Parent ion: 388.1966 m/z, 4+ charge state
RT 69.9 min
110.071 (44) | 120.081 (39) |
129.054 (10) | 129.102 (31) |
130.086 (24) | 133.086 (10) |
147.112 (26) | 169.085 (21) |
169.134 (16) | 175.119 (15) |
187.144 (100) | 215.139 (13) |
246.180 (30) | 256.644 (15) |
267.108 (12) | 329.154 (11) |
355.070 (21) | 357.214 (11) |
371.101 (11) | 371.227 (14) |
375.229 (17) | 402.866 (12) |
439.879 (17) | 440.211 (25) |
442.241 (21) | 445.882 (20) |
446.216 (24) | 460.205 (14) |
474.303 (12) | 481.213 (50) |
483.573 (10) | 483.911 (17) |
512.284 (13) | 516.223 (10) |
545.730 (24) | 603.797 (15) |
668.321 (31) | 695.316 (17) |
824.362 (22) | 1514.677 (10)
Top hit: TLEDRFFEHEVK
Confidence in the match: high
Mods: none | Molecular formula: C70H104N18O22 | Calculated monoisotopic mass: 1548.7573 Da | Backbone bonds with an ion: 7 of 11 | Organism: Mus musculus | Precursor neutral mass: 1548.757 Da
Fragment annotation:
110.071 (44) [immonium H] | 120.081 (39) [immonium F] |
129.054 (10) [none] | 129.102 (31) [y1-H2O] |
130.086 (24) [y1-NH3] | 133.086 (10) [none] |
147.112 (26) [y1] | 169.085 (21) [none] |
169.134 (16) [none] | 175.119 (15) [none] |
187.144 (100) [a2] | 215.139 (13) [b2] |
246.180 (30) [y2] | 256.644 (15) [y4^2+] |
267.108 (12) [int. EH] | 329.154 (11) [none] |
355.070 (21) [none] | 357.214 (11) [y3-H2O] |
371.101 (11) [none] | 371.227 (14) [none] |
375.229 (17) [y3] | 402.866 (12) [y9^3+] |
439.879 (17) [none] | 440.211 (25) [none] |
442.241 (21) [none] | 445.882 (20) [y10^3+] |
446.216 (24) [b7-H2O^2+] | 460.205 (14) [none] |
474.303 (12) [none] | 481.213 (50) [none] |
483.573 (10) [y11^3+] | 483.911 (17) [y11^3+ isotope] |
512.284 (13) [y4] | 516.223 (10) [none] |
545.730 (24) [none] | 603.797 (15) [y9^2+] |
668.321 (31) [y10^2+] | 695.316 (17) [none] |
824.362 (22) [none] | 1514.677 (10) [none]

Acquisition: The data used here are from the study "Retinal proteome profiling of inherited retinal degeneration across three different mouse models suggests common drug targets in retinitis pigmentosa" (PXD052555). Sample origin: Mus musculus. Experimental condition: material: retina; genotype: Pde6b rd10 homozygous; health: retinitis pigmentosa model; time: postnatal day 38; setting: dark rearing to postnatal day 28, then cyclic light rearing for 9 days; sex: male. The digesting enzyme was trypsin. Fragmentation was carried out by HCD, with Q Exactive as the instrument.